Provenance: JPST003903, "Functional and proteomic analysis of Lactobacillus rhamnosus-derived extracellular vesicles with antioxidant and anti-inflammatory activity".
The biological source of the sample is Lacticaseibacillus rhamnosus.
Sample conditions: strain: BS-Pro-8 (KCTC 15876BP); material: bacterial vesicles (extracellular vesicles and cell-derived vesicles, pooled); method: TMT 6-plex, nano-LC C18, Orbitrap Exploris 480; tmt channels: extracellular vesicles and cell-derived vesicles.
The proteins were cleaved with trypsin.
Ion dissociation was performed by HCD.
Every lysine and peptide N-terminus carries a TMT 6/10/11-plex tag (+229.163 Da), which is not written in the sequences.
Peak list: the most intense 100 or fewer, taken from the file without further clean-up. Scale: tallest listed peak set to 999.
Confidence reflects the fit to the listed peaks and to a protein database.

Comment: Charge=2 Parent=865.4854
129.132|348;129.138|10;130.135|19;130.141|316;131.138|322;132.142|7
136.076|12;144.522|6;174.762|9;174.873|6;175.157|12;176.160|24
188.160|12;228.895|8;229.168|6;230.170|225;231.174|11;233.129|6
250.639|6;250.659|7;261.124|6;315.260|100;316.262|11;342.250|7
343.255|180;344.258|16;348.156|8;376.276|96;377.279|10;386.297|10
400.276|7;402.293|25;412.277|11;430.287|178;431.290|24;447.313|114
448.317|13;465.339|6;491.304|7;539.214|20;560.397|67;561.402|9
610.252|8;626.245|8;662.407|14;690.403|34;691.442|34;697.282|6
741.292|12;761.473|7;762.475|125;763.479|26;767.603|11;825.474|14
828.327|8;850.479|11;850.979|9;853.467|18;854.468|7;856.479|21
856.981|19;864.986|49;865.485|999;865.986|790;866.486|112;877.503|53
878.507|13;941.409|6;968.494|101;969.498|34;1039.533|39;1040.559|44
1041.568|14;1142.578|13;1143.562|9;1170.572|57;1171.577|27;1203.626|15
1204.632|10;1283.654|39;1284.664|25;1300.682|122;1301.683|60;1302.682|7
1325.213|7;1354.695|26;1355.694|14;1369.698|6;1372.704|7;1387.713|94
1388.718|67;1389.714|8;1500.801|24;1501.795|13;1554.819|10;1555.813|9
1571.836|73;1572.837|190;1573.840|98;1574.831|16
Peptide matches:
1. ISPYYDAMIAK [99%]
Modifications: only the fixed ones
Theoretical neutral mass: 1728.9526 Da
Precursor mass error: +2.1 ppm
Matched intensity: 88%
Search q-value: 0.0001
Observed mass: 1728.956 Da
Assignments: {"129.132": "reporter", "129.138": "reporter", "130.135": "reporter", "130.141": "reporter", "131.138": "reporter", "132.142": "reporter isotope", "136.076": "immonium Y", "230.170": "tag ion", "231.174": "tag ion isotope", "233.129": "internal PY-CO", "261.124": "internal PY", "315.260": "a1+", "316.262": "a1+ isotope", "343.255": "b1+", "344.258": "b1+ isotope", "348.156": "internal SPY", "376.276": "y1+", "377.279": "y1+ isotope", "402.293": "a2+", "412.277": "b2-H2O+", "430.287": "b2+", "431.290": "b2+ isotope", "447.313": "y2+", "448.317": "y2+ isotope", "539.214": "internal PYYD", "560.397": "y3+", "561.402": "y3+ isotope", "610.252": "internal PYYDA", "662.407": "a4+", "690.403": "b4+", "691.442": "y4+", "741.292": "internal PYYDAM", "762.475": "y5+", "763.479": "y5+ isotope", "825.474": "a5+", "853.467": "b5+", "854.468": "b5+ isotope", "856.479": "parent-H2O++", "856.981": "parent-H2O++ isotope", "865.485": "parent++", "865.986": "parent++ isotope", "866.486": "parent++ 2nd isotope", "877.503": "y6+", "878.507": "y6+ isotope", "968.494": "b6+", "969.498": "b6+ isotope", "1039.533": "b7+", "1040.559": "y7+", "1041.568": "y7+ isotope", "1142.578": "a8+", "1170.572": "b8+", "1171.577": "b8+ isotope", "1203.626": "y8+", "1204.632": "y8+ isotope", "1283.654": "b9+", "1284.664": "b9+ isotope", "1300.682": "y9+", "1301.683": "y9+ isotope", "1302.682": "y9+ 2nd isotope", "1354.695": "b10+", "1355.694": "b10+ isotope", "1369.698": "y10-H2O+", "1387.713": "y10+", "1388.718": "y10+ isotope", "1389.714": "y10+ 2nd isotope"}